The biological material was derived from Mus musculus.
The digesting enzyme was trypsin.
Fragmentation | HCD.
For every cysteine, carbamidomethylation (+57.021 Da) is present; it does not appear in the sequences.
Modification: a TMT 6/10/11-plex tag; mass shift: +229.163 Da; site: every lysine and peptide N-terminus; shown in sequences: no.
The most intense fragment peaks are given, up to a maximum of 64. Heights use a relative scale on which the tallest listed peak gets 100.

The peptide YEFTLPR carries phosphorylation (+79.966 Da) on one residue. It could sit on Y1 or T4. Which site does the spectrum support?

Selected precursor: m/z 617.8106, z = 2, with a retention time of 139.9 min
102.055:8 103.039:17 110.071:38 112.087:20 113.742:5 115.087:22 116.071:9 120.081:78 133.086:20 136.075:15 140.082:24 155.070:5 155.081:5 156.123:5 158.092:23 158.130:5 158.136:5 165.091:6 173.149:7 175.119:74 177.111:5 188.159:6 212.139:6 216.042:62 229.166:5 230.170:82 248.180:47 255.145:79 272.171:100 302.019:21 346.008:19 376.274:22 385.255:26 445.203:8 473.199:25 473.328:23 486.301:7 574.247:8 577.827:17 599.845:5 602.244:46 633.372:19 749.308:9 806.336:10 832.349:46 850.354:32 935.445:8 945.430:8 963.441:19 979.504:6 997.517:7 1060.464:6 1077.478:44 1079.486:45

Judged by b1 at 473.199, b2 at 602.244 and y5 at 633.372, the fit is to Y1 and not to T4. The site is Y1, and the peptide is written Y[Phospho]EFTLPR.

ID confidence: 99%
Ions assigned: 102.06 imm. E, 112.09 imm. R-NH3, 120.08 imm. F, 136.08 imm. Y, 158.09 y1-NH3, 175.12 y1, 216.04 imm. Y(ph), 230.17 intact tag, 255.15 y2-NH3, 272.17 y2, 385.26 y3, 445.20 a1, 473.20 b1, 486.30 y4, 574.25 a2, 602.24 b2, 633.37 y5, 749.31 b3, 832.35 b4-H2O, 850.35 b4, 935.45 a5, 945.43 b5-H2O, 963.44 b5